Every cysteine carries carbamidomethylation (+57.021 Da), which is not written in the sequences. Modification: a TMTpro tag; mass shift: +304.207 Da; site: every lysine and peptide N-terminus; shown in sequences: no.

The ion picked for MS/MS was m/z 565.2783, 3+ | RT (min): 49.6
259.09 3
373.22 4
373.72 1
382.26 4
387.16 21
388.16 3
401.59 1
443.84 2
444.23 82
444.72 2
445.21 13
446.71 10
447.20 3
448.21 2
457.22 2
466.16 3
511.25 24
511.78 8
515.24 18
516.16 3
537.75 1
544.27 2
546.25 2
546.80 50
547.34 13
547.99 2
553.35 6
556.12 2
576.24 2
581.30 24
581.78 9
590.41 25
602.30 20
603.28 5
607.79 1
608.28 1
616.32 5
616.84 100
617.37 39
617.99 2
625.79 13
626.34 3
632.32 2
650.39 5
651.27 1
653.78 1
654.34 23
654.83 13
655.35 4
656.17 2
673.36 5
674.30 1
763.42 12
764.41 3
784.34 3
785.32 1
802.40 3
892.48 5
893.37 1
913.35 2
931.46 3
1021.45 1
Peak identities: 387.16 y3; 444.23 y4; 515.24 y5; 602.30 y6; 673.36 y7; 802.40 y8; 931.46 y9; 466.16 y9^2+; 650.39 b3; 763.42 b4; 892.48 b5; 446.71 b5^2+; 511.25 b6^2+; 546.80 b7^2+; 590.41 b8^2+; 625.79 b9^2+; 654.34 b10^2+; 784.34 y8-H2O; 457.22 y9-H2O^2+; 581.30 b8-H2O^2+; 616.84 b9-H2O^2+; 388.16 y3 isotope; 516.16 y5 isotope; 603.28 y6 isotope; 651.27 b3 isotope; 674.30 y7 isotope; 764.41 b4 isotope; 785.32 y8-H2O isotope; 893.37 b5 isotope
Peptide matches:
1. EDTIEEASAGPDR, 99%
PTMs: only the fixed ones | Formula: C63[13C]7H113N17[15N]2O29 | Theoretical neutral mass: 1692.8127 Da | Share of listed intensity explained: 75% | Bond coverage: 8 of 12 | Source protein: Cys-tRNA(Pro) deacylase YbaK (KY5_6389, A0A291QIQ3) | Species: Streptomyces formicae

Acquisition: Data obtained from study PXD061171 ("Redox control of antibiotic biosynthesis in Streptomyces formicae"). This one is from Streptomyces formicae. Sample details: material: whole-cell biomass; medium: SFM agar; time: 5 days growth. Digest: trypsin. Precursors were fragmented using CID; instrument: Orbitrap Eclipse. Fragment m/z values are accurate only to about 0.5.